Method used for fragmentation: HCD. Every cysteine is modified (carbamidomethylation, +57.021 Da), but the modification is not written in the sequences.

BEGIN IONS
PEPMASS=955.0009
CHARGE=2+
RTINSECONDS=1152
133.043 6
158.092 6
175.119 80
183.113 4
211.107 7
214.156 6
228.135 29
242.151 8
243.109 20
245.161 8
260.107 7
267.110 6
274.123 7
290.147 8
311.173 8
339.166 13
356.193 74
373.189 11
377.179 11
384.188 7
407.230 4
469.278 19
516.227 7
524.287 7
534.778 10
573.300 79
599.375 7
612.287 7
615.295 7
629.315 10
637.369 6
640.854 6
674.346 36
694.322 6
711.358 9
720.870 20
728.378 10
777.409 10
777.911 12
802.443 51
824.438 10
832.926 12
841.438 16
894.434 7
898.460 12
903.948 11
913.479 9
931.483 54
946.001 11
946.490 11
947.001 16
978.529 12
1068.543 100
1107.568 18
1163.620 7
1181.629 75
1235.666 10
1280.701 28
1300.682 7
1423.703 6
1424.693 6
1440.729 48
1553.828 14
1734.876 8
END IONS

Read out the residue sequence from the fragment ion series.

A precursor at m/z 955.0009 with charge 2+ means a neutral mass of 1907.987 Da.

y series from the C-terminal end, starting value H2O + H+ (19.018):
y1 175.119: +156.101 = R
y2 290.147: +115.028 = D
y3 377.179: +87.032 = S
y5 573.300: +196.121 = a gap that fits P + V (order open)
y6 674.346: +101.046 = T
y7 802.443: +128.097 = K
y8 931.483: +129.040 = E
y9 1068.543: +137.060 = H
y10 1181.629: +113.086 = L/I
y11 1280.701: +99.072 = V
y12 1440.729: +160.028 = C(+57.02)
y13 1553.828: +113.099 = L/I
From the end of the y ladder to the whole peptide (MH+): 355.17 = an unresolved gap

b ladder, read from the N-terminal end, beginning with a proton (1.007):
b2 228.135: +227.128 = a gap that fits A + R, or L/I + N, or Q + V (order open)
b3 356.193: +128.058 = Q
b4 469.278: +113.085 = L/I
b5 629.315: +160.037 = C(+57.02)
b6 728.378: +99.063 = V
b8 978.529: +250.151 = a gap that fits H + L/I (order open)
b9 1107.568: +129.039 = E
b10 1235.666: +128.098 = K
b 1734.876: +499.210 = an unresolved gap
Interval from the last b ion to the full peptide (MH+ less H2O): 156.11 = R

Result: <227.128>QLCVLHEKT<196.121>SDR, incomplete where a mass is shown. Any L could be I.

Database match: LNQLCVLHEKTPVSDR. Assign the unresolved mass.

The gap of 227.128 is LN, calculated 227.127.
The gap of 196.121 is PV, calculated 196.121.
Total: 1907.989 Da calculated, 1907.987 Da from the precursor.

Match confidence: 0.99
Identified fragments:
* 133.043 = imm. C(cam)
* 158.092 = y1-NH3
* 175.119 = y1
* 211.107 = b2-NH3
* 214.156 = int(QL-CO)
* 228.135 = b2
* 242.151 = int(QL)
* 243.109 = int(NQ)
* 260.107 = int(CV)
* 267.110 = int(HE)
* 274.123 = int(LC)
* 290.147 = y2
* 339.166 = b3-NH3
* 356.193 = b3
* 373.189 = int(LCV)
* 377.179 = y3
* 469.278 = b4
* 516.227 = int(NQLC)
* 534.778 = y9^2+
* 573.300 = y5
* 612.287 = b5-NH3
* 629.315 = b5
* 640.854 = y11^2+
* 674.346 = y6
* 711.358 = b6-NH3
* 720.870 = y12^2+
* 728.378 = b6
* 777.409 = y13^2+
* 777.911 = y13^2+ isotope
* 802.443 = y7
* 824.438 = b7-NH3
* 832.926 = y14-NH3^2+
* 841.438 = y14^2+
* 898.460 = y15^2+
* 913.479 = y8-H2O
* 931.483 = y8
* 946.001 = p-H2O^2+
* 946.490 = p-NH3^2+
* 978.529 = b8
* 1068.543 = y9
* 1107.568 = b9
* 1163.620 = y10-H2O
* 1181.629 = y10
* 1235.666 = b10
* 1280.701 = y11
* 1423.703 = y12-NH3
* 1440.729 = y12
* 1553.828 = y13
* 1734.876 = b15